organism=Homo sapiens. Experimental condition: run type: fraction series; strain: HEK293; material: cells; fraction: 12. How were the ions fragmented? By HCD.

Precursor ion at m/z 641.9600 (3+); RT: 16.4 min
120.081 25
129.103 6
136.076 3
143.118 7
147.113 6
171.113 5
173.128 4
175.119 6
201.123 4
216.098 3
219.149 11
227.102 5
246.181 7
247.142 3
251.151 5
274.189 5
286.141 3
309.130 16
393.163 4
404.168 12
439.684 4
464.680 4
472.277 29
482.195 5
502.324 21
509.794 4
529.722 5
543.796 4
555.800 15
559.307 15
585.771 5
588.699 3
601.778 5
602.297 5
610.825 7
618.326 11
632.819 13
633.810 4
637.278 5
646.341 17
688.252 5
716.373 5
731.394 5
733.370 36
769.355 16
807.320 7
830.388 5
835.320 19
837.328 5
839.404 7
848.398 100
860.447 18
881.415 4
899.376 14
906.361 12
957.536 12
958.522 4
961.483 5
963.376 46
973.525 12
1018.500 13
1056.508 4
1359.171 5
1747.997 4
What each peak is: 147.113 is y1 +K | 246.181 is y2 +V | 472.277 is y4 +PE | 559.307 is y5 +S | 646.341 is y6 +S | 733.370 is y7 +S | 848.398 is y8 +D | 961.483 is y9 +I | 1018.500 is y10 +G | 688.252 is b7 | 835.320 is b8 +F | 906.361 is b9 +A | 963.376 is b10 +G | 482.195 is b10^2 | 129.103 is y1-H2O | 830.388 is y8-H2O | 899.376 is b10-CH4SO | 529.722 is b11-H2O^2 | 143.118 is GI-CO internal | 171.113 is GI internal | 216.098 is GGT internal | 227.102 is PE internal | 286.141 is GID internal | 120.081 is imm F
Putative IDs:
1) M(ox)MHGGTGFAGIDSSSPEVK (about even, 50%)
2) MM(ox)HGGTGFAGIDSSSPEVK (about even, 45%)
The site of the modification is ambiguous.
Species: Homo sapiens | Precursor neutral mass: 1922.858 Da